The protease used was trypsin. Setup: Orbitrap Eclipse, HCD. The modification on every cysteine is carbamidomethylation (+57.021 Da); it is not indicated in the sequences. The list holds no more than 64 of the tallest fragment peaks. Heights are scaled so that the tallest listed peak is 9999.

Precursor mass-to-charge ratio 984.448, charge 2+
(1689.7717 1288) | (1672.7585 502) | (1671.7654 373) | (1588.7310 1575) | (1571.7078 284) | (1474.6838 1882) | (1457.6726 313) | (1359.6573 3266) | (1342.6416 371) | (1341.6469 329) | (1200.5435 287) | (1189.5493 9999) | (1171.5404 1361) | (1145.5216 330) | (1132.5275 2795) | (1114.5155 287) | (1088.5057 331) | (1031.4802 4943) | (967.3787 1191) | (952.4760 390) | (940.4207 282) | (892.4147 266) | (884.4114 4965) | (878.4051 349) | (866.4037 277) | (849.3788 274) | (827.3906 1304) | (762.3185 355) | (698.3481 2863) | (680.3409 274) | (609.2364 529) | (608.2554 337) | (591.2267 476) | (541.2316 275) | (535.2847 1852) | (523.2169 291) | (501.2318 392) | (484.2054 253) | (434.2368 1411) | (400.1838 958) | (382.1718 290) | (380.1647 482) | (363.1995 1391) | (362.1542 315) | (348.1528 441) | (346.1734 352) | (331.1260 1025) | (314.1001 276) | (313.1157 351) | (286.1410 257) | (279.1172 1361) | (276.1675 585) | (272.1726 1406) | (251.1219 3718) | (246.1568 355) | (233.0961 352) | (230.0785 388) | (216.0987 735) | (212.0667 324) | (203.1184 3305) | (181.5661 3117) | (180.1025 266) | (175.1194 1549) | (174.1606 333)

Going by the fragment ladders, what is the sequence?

For precursor m/z 984.448 and charge 2+: neutral mass 1966.881 Da.

y series, C-terminal residue first, counted from water plus a proton (19.018):
y1 175.1194: +156.1016 = R
y2 276.1675: +101.0481 = T
y3 363.1995: +87.0320 = S
y4 434.2368: +71.0373 = A
y5 535.2847: +101.0479 = T
y6 698.3481: +163.0634 = Y
y7 827.3906: +129.0425 = E
y8 884.4114: +57.0208 = G
y9 1031.4802: +147.0688 = F
y10 1132.5275: +101.0473 = T
y11 1189.5493: +57.0218 = G
y ion 1359.6573: +170.1080 = a gap that may be A + V, or G + L/I (this step gives no order)
y ion 1474.6838: +115.0265 = D
y ion 1588.7310: +114.0472 = N
y ion 1689.7717: +101.0407 = T
From the last y ion to the whole peptide (MH+): 278.12 = a gap that may be F + M (this step gives no order)

Take a proton (1.007) as the start and read the b series from the N-terminus:
b2 279.1172: +278.1099 = a gap that may be D + Y, or F + M (this step gives no order)
b3 380.1647: +101.0475 = T
b5 609.2364: +229.0717 = a gap that may be D + N (this step gives no order)

Combined: <gap 278.1099>TND<gap 170.1080>GTFGEYTASTR. These steps give only the mass of each gap.

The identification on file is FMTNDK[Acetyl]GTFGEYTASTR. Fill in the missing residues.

Gap 278.1099 -> FM (278.109)
Gap 170.1080 -> K[Acetyl] (170.106)
The peptide's calculated mass is 1966.873 Da.

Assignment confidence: 99%
Peak labels:
175.1194 y1
276.1675 y2
363.1995 y3
434.2368 y4
535.2847 y5
698.3481 y6
827.3906 y7
884.4114 y8
1031.4802 y9
1132.5275 y10
1189.5493 y11
1359.6573 y12
1474.6838 y13
1588.7310 y14
1689.7717 y15
279.1172 b2
380.1647 b3
609.2364 b5
346.1734 y3-NH3
866.4037 y8-H2O
1114.5155 y10-H2O
1171.5404 y11-H2O
1341.6469 y12-H2O
1342.6416 y12-NH3
1571.7078 y14-NH3
1671.7654 y15-H2O
1672.7585 y15-NH3
362.1542 b3-H2O
591.2267 b5-H2O
762.3185 b6-NH3
251.1219 a2
216.0987 TN internal
230.0785 ND internal
233.0961 MT internal
286.1410 DK[Acetyl] internal
313.1157 TND-H2O internal
331.1260 TND internal
400.1838 NDK[Acetyl] internal
501.2318 TNDK[Acetyl] internal